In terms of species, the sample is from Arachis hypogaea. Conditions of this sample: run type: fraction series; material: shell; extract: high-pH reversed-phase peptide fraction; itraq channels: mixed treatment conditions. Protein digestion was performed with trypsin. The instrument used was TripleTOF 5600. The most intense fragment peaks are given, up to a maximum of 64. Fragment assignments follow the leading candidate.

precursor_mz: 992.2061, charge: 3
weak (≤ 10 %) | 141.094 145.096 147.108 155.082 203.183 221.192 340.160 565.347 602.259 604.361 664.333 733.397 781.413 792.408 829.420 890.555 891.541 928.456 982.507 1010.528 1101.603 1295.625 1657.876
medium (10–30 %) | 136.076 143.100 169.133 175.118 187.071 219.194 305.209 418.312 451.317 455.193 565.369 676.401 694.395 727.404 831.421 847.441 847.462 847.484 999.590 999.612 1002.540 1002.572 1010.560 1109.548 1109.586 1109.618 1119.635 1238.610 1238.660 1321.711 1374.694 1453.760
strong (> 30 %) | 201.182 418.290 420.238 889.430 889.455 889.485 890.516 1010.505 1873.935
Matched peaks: {"175.118": "y1", "305.209": "tag ion", "340.160": "int(PGAN)", "420.238": "b1", "602.259": "int(PGANDF)", "604.361": "b6-NH3(2+)", "664.333": "y6", "727.404": "b8(2+)", "792.408": "y8", "889.455": "y9", "999.612": "b3", "1002.540": "y10", "1101.603": "y11", "1321.711": "b7-NH3", "1374.694": "y14", "1657.876": "b10", "1873.935": "b12"}
Candidate sequences:
- (itraq8)-DK(itraq8)FPGANDFGSEVIPGATSIGMR	0.99
Modifications: an iTRAQ 8-plex tag on the N-terminus and an iTRAQ 8-plex tag on K2; Precursor mass error: +16.3 ppm; Intensity explained: 32%; Bond coverage: 11 of 22; Residues the ladder does not order: K2-F3, P4-D8, S11-E12, G16-A17, T18-M22